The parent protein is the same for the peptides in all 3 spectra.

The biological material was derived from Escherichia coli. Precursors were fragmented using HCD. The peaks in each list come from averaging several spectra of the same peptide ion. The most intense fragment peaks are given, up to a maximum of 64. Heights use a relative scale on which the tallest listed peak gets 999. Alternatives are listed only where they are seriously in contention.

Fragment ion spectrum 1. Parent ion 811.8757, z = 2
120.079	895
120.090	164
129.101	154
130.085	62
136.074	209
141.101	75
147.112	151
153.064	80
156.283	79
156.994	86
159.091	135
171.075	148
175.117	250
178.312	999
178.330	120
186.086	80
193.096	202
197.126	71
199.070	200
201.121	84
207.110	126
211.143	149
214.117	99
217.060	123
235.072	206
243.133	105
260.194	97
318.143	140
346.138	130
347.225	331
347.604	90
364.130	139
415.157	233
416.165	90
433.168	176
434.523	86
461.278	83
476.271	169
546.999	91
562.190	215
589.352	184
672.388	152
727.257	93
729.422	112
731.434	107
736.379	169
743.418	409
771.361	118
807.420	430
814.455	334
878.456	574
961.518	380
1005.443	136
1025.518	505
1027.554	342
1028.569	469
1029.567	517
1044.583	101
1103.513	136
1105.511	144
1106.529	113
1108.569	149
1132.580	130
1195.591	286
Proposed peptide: ESFSM[Oxidation]FAAM[Oxidation]LESLK [99%]
Peak identities: Imm-F (120.08); y1-H2O (129.10); y1-NH3 (130.09); y1 (147.11); b2-H2O (199.07); y2 (260.19); b3-H2O (346.14); y3 (347.23); b4-H2O (433.17); y4 (476.27); y5 (589.35); y6-CH4SO (672.39); b6-H2O (727.26); y6 (736.38); y7-CH4SO (743.42); y7 (807.42); y8-CH4SO (814.46); y8 (878.46); y9-CH4SO (961.52); y9 (1025.52); y10-CH4SO (1108.57); y11-CH4SO (1195.59)

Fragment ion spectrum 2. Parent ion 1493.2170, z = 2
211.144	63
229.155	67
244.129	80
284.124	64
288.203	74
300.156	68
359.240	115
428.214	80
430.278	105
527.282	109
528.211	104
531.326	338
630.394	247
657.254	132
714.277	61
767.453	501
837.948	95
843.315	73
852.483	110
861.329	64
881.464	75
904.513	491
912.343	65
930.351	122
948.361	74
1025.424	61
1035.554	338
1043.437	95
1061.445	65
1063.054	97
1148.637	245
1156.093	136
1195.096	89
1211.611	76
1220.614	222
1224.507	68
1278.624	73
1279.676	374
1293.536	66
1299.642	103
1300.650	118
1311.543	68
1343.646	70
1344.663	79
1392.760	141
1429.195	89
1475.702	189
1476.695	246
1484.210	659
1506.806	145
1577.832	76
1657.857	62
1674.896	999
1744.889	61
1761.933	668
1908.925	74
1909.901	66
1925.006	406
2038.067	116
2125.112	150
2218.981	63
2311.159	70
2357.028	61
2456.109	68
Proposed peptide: EGIMDEGESLYSPANIMLMHHVTAALR [99%]
Peak identities: internal TAA (244.13); y2 (288.20); b3 (300.16); y3 (359.24); y4 (430.28); b5-H2O (528.21); y5 (531.33); y6 (630.39); b6-H2O (657.25); b7-H2O (714.28); y7 (767.45); y15(2+) (837.95); b8-H2O (843.32); b8 (861.33); y16(2+) (881.46); y8 (904.51); b9-H2O (930.35); b9 (948.36); y9 (1035.55); b10-H2O (1043.44); b10 (1061.45); y19(2+) (1063.05); y10 (1148.64); y21(2+) (1156.09); y22-H2O(2+) (1211.61); y22(2+) (1220.61); b11 (1224.51); y11 (1279.68); b12-H2O (1293.54); b12 (1311.54); y24(2+) (1343.65); y12 (1392.76); precursor-H2O(2+) (1484.21); y13 (1506.81); y14 (1577.83); y15-NH3 (1657.86); y15 (1674.90); y16-NH3 (1744.89); y16 (1761.93); y17 (1925.01); y18 (2038.07); y19 (2125.11); b20 (2218.98); y21 (2311.16)

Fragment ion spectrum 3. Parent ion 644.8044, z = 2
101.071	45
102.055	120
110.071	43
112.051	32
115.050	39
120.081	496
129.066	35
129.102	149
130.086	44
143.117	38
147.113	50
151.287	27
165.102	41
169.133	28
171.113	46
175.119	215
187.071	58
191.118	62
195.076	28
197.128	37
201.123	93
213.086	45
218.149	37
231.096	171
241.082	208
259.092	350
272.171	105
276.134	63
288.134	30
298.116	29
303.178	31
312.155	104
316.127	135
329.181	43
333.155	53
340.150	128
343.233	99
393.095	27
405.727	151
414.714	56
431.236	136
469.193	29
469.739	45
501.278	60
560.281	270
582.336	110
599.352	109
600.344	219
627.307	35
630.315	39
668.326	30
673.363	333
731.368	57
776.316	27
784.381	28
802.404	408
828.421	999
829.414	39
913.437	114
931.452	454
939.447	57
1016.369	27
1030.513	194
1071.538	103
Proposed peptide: EEVEELEQQR [99%]
Peak identities: Imm-Q (101.07); a1 (102.06); y1 (175.12); a2 (231.10); b2-H2O (241.08); b2 (259.09); y2 (303.18); b3-H2O (340.15); y3 (431.24); b4-H2O (469.19); y4 (560.28); y5 (673.36); y6 (802.40); y7-H2O (913.44); y7 (931.45); y8 (1030.51)

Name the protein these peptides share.
Protein translocase subunit SecA (secA, P10408).

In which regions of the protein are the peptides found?
EGIMDEGESLYSPANIMLMHHVTAALR (289-315), ESFSMFAAMLESLK (806-819), EEVEELEQQR (835-844).

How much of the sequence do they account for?
Coverage: 51 of 901 residues, 6%.